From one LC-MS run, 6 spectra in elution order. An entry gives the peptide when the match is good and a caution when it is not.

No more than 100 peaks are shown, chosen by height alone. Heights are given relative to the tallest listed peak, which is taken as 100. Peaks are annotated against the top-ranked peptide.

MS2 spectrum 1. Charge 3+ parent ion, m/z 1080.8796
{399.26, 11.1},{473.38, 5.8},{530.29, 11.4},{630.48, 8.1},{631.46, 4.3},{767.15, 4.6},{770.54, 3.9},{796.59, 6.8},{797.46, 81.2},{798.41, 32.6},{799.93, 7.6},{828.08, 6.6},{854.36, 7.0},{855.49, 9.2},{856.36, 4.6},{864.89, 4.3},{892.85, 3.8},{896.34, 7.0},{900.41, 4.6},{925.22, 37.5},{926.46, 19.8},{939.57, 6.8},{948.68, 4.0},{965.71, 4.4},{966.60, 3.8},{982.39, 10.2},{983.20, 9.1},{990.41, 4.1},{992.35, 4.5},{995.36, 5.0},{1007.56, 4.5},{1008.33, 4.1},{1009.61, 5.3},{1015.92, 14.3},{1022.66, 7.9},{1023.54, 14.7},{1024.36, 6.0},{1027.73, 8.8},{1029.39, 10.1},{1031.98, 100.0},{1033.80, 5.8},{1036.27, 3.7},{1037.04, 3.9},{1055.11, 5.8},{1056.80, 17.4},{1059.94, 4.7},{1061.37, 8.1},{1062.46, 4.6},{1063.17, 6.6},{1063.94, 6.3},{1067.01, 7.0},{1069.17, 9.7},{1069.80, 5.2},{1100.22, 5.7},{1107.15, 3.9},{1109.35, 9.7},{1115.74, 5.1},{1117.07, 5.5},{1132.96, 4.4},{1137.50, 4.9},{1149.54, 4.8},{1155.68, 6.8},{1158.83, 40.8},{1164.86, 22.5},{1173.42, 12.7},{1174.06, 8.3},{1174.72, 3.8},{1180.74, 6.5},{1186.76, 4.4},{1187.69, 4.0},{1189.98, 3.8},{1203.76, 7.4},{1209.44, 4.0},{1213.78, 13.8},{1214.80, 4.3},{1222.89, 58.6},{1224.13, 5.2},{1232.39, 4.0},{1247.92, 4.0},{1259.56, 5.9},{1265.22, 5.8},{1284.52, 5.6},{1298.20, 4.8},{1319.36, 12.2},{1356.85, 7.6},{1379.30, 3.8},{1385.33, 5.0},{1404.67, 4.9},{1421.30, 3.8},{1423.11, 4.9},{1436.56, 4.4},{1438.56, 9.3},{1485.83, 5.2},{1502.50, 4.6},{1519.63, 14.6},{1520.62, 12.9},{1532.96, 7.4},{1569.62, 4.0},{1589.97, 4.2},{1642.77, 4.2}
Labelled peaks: 530.29 y3, 797.46 y6, 399.26 y6 2+, 896.34 y7, 770.54 y14 2+, 855.49 y16 2+, 939.57 y18 2+, 1158.83 y22 2+, 854.36 b6, 925.22 b7, 1222.89 b23 2+, 1061.37 y21-H3PO4 2+, 1059.94 b20-H3PO4 2+, 1174.06 b23-H3PO4 2+, 1213.78 b23-H2O 2+, 1109.35 b9 or b20 2+, 798.41 y6 M+1
Sequences that fit:
- [TMT6plex]-SYLSSSAPSSS[Phospho]PAGLDGSQQGAVPGLGPK[TMT6plex] - possible, 40%
- [TMT6plex]-SYLSSSAPSS[Phospho]SPAGLDGSQQGAVPGLGPK[TMT6plex] - unlikely, 35%
- [TMT6plex]-SYLSSSAPS[Phospho]SSPAGLDGSQQGAVPGLGPK[TMT6plex] - unlikely, 20%
Precursor neutral mass: 3239.617 Da

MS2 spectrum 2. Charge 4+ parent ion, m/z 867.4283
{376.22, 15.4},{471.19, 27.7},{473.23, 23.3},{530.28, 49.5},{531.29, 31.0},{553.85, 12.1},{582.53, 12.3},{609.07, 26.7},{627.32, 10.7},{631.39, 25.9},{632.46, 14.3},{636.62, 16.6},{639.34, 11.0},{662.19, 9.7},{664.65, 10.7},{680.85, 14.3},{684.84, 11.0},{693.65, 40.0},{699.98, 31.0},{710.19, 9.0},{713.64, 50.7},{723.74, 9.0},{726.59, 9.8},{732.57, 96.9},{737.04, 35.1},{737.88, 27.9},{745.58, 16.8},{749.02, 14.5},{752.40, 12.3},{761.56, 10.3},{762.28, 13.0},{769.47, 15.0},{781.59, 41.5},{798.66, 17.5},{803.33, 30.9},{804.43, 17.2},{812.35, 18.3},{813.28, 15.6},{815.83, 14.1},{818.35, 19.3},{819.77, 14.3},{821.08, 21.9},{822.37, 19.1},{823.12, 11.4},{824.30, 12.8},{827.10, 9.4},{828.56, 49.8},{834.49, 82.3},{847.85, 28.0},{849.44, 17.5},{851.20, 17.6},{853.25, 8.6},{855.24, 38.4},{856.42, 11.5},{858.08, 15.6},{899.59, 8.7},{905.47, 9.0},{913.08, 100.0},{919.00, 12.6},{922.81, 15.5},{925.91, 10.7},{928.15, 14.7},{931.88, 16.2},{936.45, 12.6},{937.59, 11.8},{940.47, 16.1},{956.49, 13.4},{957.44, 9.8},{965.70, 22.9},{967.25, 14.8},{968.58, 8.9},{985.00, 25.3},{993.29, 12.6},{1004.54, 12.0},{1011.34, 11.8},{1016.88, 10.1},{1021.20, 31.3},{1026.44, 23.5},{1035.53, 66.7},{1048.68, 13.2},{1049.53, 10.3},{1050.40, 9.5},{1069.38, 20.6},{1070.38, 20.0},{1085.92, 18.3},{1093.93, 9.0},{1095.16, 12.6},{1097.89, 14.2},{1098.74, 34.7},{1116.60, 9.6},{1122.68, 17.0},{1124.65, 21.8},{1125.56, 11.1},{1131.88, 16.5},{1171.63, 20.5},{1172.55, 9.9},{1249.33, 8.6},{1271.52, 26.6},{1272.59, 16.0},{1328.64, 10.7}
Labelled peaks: 376.22 y1, 913.08 y14 2+, 1021.20 y16 2+, 732.57 y18 3+, 1171.63 y19 2+, 781.59 y19 3+, 471.19 b2, 639.34 b4, 752.40 b5, 1124.65 b9, 1328.64 b11, 713.64 y17 3+ or b12 2+, 956.49 y15 2+ or y6-NH3, 1271.52 y21 2+ or b10, 1125.56 b9 M+1
Sequences that fit:
- [TMT6plex]-QLPALDGSLM[Oxidation]GPESPPAQEEEAPVS[Phospho]PHK[TMT6plex] picked at isotope +1 - possible, 45%
- [TMT6plex]-QLPALDGSLM[Oxidation]GPES[Phospho]PPAQEEEAPVSPHK[TMT6plex] picked at isotope +1 - unlikely, 20%
Precursor neutral mass: 3465.684 Da (M+1 peak)

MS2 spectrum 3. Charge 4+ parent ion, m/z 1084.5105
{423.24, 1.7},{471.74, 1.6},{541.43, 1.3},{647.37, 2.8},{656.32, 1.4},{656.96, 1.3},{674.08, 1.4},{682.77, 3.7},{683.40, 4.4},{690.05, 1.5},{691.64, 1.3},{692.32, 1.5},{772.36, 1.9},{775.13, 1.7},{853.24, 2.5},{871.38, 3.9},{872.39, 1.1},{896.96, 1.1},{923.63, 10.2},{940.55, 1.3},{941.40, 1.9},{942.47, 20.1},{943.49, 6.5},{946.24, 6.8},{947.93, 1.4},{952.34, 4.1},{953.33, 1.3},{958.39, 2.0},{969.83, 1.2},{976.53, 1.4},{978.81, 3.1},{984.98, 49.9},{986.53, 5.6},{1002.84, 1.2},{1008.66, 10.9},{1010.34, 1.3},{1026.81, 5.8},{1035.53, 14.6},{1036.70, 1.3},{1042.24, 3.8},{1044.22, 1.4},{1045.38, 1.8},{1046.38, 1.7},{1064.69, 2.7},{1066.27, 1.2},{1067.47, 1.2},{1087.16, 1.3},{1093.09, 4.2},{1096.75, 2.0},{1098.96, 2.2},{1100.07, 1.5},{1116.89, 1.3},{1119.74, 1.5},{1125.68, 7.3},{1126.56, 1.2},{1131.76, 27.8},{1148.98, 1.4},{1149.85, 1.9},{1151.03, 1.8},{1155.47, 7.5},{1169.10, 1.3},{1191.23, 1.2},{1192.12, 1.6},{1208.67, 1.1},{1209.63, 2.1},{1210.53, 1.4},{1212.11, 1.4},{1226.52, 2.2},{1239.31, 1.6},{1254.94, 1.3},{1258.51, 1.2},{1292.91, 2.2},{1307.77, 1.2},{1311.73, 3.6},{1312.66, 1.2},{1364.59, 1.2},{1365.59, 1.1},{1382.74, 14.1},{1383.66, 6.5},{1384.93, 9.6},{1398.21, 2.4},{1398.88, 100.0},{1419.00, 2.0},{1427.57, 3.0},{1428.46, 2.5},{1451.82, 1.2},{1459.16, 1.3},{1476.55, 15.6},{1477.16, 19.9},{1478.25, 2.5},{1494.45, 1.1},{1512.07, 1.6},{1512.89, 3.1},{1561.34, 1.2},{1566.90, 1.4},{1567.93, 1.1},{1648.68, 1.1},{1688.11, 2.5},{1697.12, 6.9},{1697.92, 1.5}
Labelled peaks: 1476.55 y27 2+, 984.98 y27 3+, 1008.66 y28 3+, 1042.24 y29 3+, 1131.76 y32 3+, 871.38 b7, 942.47 b8, 1096.75 b10, 1311.73 b12, 1382.74 b13, 1427.57 y27-H3PO4 2+, 1093.09 b21-H3PO4 2+, 872.39 b7 M+1, 943.49 b8 M+1, 1312.66 b12 M+1, 1383.66 b13 M+1
Sequences that fit:
- [TMT6plex]-IVVGSSVAPGNTAPS[Phospho]PSS[Phospho]PTSPTSDATTSLEMNNPHAIPR picked at isotope +1 - unlikely, 20%
- [TMT6plex]-IVVGSSVAPGNTAPSPSS[Phospho]PTS[Phospho]PTSDATTSLEMNNPHAIPR picked at isotope +1 - unlikely, 15%
- [TMT6plex]-IVVGSSVAPGNTAPSPS[Phospho]S[Phospho]PTSPTSDATTSLEMNNPHAIPR picked at isotope +1 - unlikely, 10%
- [TMT6plex]-IVVGSSVAPGNTAPS[Phospho]PSSPTS[Phospho]PTSDATTSLEMNNPHAIPR picked at isotope +1 - unlikely, 5%
Precursor neutral mass: 4334.013 Da (M+1 peak)

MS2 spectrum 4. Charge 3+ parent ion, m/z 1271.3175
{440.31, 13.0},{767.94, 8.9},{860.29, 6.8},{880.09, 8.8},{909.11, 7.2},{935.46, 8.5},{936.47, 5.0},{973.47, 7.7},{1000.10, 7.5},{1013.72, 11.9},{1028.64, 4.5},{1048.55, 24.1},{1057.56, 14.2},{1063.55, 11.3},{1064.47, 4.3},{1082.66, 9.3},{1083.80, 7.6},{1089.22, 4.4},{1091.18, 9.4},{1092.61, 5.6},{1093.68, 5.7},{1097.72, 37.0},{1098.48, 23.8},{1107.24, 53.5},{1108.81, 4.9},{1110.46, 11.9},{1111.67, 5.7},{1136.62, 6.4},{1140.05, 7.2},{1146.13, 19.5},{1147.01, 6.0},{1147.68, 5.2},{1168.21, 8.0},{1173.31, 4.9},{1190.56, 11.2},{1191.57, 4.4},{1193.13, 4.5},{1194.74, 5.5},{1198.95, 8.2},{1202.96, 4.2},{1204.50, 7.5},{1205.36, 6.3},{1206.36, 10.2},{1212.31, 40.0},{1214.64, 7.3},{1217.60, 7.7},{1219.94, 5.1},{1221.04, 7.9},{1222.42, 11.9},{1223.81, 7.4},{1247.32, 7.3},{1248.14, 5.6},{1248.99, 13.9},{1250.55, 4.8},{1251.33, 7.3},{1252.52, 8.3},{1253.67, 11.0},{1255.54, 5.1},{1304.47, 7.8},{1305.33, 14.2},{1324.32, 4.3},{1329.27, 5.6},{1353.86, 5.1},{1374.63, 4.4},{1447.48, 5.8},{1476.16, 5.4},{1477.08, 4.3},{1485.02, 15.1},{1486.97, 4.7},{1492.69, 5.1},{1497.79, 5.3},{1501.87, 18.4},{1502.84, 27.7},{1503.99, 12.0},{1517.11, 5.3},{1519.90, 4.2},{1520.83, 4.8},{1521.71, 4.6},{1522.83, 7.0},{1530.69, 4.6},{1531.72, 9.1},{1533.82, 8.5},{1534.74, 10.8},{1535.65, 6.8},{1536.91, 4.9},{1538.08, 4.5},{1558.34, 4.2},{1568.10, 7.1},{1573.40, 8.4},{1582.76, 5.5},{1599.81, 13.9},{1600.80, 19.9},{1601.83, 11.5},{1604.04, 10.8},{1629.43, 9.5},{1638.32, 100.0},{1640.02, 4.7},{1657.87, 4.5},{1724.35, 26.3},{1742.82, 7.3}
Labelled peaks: 440.31 y4, 1204.50 y11, 1374.63 y13, 1502.84 y14, 1599.81 y15, 1091.18 y21 2+, 973.47 b7, 1110.46 b8, 1533.82 b13, 880.09 b15 2+, 1013.72 b18 2+, 1582.76 y15-NH3, 1600.80 y16-H3PO4, 1092.61 b8-H2O, 1250.55 b10-H2O, 1097.72 b20-H2O 2+, 1146.13 b21-H2O 2+, 1501.87 y15-H3PO4 or b28-H2O 2+, 1205.36 y11 M+1, 1503.99 y14 M+1, 1601.83 y16-H3PO4 M+1
Sequences that fit:
- [TMT6plex]-VSGEEELHTGPPAPQGPLSVPQGLPTQSLAS[Phospho]PPAR picked at isotope +1 - possible, 45%
- [TMT6plex]-VSGEEELHTGPPAPQGPLSVPQGLPTQS[Phospho]LASPPAR picked at isotope +1 - unlikely, 20%
- [TMT6plex]-VSGEEELHTGPPAPQ[Deamidated]GPLSVPQGLPTQSLAS[Phospho]PPAR - unlikely, 15%
- [TMT6plex]-VSGEEELHTGPPAPQGPLSVPQGLPT[Phospho]QSLASPPAR picked at isotope +1 - unlikely, 10%
Precursor neutral mass: 3810.931 Da (M+1 peak)

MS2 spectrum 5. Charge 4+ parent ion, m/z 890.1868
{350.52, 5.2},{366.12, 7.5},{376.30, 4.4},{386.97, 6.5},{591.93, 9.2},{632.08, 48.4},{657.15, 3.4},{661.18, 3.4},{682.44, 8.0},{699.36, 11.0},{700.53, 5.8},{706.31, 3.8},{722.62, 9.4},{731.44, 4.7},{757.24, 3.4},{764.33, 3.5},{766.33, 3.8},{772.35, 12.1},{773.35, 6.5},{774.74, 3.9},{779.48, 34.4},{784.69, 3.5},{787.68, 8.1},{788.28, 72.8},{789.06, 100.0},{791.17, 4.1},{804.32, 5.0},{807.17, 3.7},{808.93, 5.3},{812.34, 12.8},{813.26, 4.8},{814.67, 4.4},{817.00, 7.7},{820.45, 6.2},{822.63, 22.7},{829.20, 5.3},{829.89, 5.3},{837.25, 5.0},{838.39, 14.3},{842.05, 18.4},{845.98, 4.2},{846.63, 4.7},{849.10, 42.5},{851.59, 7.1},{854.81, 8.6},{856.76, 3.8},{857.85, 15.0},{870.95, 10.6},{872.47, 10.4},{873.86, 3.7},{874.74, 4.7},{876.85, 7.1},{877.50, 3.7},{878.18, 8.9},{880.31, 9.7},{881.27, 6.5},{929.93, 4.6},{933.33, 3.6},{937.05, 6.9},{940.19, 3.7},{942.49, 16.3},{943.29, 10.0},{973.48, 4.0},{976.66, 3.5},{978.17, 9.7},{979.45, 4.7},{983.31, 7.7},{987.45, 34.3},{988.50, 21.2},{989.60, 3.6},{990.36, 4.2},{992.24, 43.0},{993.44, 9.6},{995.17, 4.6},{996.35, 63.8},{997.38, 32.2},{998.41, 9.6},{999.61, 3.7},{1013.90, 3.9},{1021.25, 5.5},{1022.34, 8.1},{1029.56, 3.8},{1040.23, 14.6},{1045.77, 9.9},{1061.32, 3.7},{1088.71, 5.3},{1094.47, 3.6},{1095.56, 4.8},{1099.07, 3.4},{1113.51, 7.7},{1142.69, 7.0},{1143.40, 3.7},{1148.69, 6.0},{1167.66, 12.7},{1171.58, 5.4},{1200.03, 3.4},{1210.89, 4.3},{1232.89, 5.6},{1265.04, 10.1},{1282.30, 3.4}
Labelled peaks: 376.30 y1, 772.35 y5, 591.93 y9 2+, 788.28 y12 2+, 929.93 y15 2+, 973.48 y16 2+, 812.34 b6, 996.35 b8, 942.49 b17 2+, 992.24 b18 2+, 789.06 y13-H3PO4 2+, 773.35 y5 M+1, 813.26 b6 M+1, 997.38 b8 M+1
Sequences that fit:
- [TMT6plex]-PSPEGDPSPPPPPMSALVPDT[Phospho]PPDTPPAMK[TMT6plex] - likely, 65%
- [TMT6plex]-PSPEGDPSPPPPPMSALVPDTPPDT[Phospho]PPAMK[TMT6plex] - unlikely, 25%
Precursor neutral mass: 3556.718 Da

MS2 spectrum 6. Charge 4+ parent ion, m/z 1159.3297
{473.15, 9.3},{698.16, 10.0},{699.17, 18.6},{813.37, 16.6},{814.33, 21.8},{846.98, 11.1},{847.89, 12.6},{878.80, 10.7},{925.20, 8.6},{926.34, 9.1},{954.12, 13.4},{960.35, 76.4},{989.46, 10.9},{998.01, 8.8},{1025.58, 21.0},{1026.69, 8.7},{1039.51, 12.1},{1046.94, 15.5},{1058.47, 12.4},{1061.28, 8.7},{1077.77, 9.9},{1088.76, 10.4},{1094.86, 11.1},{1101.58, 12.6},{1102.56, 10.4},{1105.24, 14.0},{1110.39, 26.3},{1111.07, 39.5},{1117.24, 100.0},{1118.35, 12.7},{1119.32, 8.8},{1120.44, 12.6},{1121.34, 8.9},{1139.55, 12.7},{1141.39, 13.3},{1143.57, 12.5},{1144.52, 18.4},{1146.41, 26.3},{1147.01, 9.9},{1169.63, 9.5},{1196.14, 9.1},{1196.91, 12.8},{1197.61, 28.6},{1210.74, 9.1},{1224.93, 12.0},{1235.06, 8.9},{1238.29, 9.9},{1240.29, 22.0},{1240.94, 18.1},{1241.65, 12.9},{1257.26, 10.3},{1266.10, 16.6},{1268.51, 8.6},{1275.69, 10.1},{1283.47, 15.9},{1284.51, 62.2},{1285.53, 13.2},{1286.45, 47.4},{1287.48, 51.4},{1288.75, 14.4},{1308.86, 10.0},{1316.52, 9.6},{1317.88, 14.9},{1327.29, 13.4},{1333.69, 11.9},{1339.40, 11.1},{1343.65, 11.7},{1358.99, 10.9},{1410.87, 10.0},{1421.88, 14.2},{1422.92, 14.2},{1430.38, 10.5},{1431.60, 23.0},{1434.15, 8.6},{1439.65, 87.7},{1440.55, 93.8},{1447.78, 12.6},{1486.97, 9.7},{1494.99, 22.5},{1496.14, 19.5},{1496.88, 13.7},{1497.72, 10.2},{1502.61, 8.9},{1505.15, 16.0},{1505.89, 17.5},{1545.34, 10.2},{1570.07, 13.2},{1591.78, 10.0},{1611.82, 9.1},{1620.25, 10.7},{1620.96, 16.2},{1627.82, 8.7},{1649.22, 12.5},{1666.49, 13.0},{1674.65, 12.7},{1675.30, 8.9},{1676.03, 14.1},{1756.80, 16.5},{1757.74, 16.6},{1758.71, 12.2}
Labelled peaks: 1241.65 y9, 1494.99 y12, 1196.91 y20 2+, 1240.29 y21 2+, 1674.65 y29 2+, 473.15 b3-H3PO4, 1139.55 b9-H2O, 1268.51 b10-NH3, 1284.51 b11-H3PO4, 1343.65 b24-H3PO4 2+, 1421.88 b25-H3PO4 2+, 1439.65 y25 2+ or y38 3+, 1676.03 b31-H3PO4 2+ or y14-NH3, 1496.14 y12 M+1
Sequences that fit:
- [TMT6plex]-SSS[Phospho]PTSSLTQPIEMPTLSSSPTEERPTVGPGQQDNPLLK[TMT6plex] picked at isotope +2 - possible, 45%
- [TMT6plex]-SS[Phospho]SPTSSLTQPIEMPTLSSSPTEERPTVGPGQQDNPLLK[TMT6plex] picked at isotope +2 - unlikely, 10%
- [TMT6plex]-SSSPTS[Phospho]SLTQPIEMPTLSSSPTEERPTVGPGQQDNPLLK[TMT6plex] picked at isotope +2 - unlikely, 10%
- [TMT6plex]-SSSPTSS[Phospho]LTQPIEMPTLSSSPTEERPTVGPGQQDNPLLK[TMT6plex] picked at isotope +2 - unlikely, 5%
Precursor neutral mass: 4633.290 Da (M+2 peak)

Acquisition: Taxonomy: Homo sapiens. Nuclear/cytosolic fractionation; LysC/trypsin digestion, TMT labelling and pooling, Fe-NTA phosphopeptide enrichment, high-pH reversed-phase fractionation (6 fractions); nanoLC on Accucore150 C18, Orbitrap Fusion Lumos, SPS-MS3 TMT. Recorded for this sample: strain: HEK293T; material: cells; extract: phosphopeptide enrichment (Fe-NTA); fraction: 6. Proteins were digested with trypsin. Instrument: Orbitrap Fusion Lumos (fragmentation by CID). Expect fragment mass errors of up to 0.5 m/z.